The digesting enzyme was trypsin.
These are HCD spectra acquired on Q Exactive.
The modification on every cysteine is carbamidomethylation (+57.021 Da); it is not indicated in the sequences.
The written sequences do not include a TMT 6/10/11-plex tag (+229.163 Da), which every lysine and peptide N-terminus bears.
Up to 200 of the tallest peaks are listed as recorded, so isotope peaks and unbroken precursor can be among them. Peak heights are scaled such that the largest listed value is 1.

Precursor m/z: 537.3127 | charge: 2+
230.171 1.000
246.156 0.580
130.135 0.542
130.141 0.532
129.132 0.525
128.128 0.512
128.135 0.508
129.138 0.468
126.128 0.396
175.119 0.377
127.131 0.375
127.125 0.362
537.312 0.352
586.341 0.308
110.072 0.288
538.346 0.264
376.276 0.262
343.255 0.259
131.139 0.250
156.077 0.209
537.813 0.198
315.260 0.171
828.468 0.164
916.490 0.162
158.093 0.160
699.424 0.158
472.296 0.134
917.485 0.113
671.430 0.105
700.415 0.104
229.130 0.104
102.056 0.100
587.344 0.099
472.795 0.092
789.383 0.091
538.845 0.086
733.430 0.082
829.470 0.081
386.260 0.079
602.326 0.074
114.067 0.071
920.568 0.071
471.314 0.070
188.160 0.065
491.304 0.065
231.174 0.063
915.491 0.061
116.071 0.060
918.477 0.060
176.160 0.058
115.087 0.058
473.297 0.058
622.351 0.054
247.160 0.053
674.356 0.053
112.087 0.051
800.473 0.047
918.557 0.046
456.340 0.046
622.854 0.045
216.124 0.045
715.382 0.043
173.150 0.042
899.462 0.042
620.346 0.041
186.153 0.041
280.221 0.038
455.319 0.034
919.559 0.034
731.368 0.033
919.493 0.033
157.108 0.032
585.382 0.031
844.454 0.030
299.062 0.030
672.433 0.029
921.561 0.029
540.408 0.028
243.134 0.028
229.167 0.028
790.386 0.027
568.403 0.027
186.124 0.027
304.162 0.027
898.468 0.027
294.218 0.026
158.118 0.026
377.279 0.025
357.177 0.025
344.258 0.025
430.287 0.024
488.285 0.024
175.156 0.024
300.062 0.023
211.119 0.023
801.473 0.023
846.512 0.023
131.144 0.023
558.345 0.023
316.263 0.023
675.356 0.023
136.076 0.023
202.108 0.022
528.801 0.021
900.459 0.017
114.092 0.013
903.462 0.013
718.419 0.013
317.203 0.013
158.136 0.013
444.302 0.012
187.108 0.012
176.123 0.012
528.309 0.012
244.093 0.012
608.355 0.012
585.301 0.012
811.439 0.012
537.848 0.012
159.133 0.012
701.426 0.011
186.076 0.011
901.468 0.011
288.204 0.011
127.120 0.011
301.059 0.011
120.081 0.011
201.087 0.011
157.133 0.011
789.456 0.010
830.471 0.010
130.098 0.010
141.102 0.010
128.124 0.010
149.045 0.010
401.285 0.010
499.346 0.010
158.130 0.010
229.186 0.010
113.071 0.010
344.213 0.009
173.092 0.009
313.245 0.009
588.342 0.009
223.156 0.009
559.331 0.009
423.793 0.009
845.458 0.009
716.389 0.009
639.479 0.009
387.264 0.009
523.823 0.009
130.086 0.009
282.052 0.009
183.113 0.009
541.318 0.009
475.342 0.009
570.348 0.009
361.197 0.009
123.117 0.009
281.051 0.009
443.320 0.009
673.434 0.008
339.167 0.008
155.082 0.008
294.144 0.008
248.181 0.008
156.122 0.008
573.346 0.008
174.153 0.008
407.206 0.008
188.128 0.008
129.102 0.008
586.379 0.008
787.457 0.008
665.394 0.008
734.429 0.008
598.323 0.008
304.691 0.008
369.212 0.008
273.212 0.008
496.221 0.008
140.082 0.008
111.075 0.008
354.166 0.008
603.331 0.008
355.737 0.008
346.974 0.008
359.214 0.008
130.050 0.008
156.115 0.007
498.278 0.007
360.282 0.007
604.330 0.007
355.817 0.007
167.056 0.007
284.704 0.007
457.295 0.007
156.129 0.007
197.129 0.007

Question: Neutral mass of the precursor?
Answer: Subtract 1.00728 from the m/z and multiply the result by 2: 1072.611 Da.

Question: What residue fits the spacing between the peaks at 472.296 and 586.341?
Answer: The gap is 114.045, which matches asparagine (N), residue mass 114.043.

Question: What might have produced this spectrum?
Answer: LENLEAR
P(correct): 95%

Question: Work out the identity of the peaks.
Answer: tag ion = 230.17; y(2) = 246.16; reporter = 130.14; reporter = 130.14; reporter = 129.13; reporter = 128.13; reporter = 128.14; reporter = 129.14; reporter = 126.13; y(1) = 175.12; reporter = 127.13; reporter = 127.13; precursor(2+) = 537.31; b(3) = 586.34; b(1) = 343.26; reporter = 131.14; precursor(2+) isotope = 537.81; a(1) = 315.26; b(5) = 828.47; y(1)-NH3 = 158.09; b(4) = 699.42; b(2) = 472.30; a(4) = 671.43; y(2)-NH3 = 229.13; E immonium = 102.06; b(3) isotope = 587.34; b(5) isotope = 829.47; y(5) = 602.33; tag ion isotope = 231.17; b(2) isotope = 473.30; y(2) isotope = 247.16; R-NH3 immonium = 112.09; a(5) = 800.47; y(6) = 731.37; y(1)-H2O = 157.11; a(4) isotope = 672.43; int(ENL) = 357.18; b(1) isotope = 344.26; y(4) = 488.29; a(5) isotope = 801.47; reporter = 131.14; a(3) = 558.35; a(1) isotope = 316.26; precursor-NH3(2+) = 528.80; a(2) = 444.30; y(1) isotope = 176.12; precursor-H2O(2+) = 528.31; y(5)-NH3 = 585.30; b(5)-NH3 = 811.44; reporter = 127.12; b(5) 2nd isotope = 830.47; reporter = 128.12; a(4) 2nd isotope = 673.43; int(ENL-H2O) = 339.17; y(5) isotope = 603.33

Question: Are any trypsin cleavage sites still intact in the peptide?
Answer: None present.

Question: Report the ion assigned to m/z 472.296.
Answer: What appears at m/z 472.296 is b(2), namely the first 2 residues (LE), charge 1+.